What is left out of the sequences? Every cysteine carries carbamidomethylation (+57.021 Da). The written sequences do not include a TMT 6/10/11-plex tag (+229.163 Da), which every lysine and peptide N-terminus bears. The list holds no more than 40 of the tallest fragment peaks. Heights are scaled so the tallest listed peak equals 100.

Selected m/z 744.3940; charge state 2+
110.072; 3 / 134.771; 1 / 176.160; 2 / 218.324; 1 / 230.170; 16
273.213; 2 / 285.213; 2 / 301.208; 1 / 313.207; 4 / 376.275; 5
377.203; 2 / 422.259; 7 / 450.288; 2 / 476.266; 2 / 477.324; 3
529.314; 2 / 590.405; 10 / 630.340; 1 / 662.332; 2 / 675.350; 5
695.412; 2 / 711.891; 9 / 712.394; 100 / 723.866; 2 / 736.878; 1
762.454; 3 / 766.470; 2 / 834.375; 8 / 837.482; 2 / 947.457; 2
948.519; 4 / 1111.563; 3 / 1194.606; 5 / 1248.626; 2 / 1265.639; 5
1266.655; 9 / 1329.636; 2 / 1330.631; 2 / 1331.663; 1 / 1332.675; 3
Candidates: {"M(+15.99)YGEGDLTK": "probable, 90%"}
Mass error: -0.6 ppm
Cleavages seen: 6 of 8
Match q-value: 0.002
Protein: ATP synthase peripheral stalk subunit F6, mitochondrial (ATP5J, A0A8V0Y237)
Position in protein: 83-91
Protein's organism: Gallus gallus
Precursor neutral mass: 1486.773 Da
Matched peaks: 712.394 is precursor-CH4SO(2+), 230.170 is tag ion, 590.405 is y(3), 376.275 is y(1), 948.519 is y(7), 1111.563 is y(8), 477.324 is y(2), 762.454 is y(5), 377.203 is b(1), 662.332 is b(4)-CH4SO, 476.266 is b(2)-CH4SO

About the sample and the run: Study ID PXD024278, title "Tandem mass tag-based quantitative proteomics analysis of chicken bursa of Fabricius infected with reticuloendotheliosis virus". The specimen is from Gallus gallus. Recorded for this sample: strain: specific-pathogen-free chicken; material: bursa of Fabricius; fraction: 5. Enzyme used for proteolysis: trypsin. Acquired on Q Exactive Plus with HCD.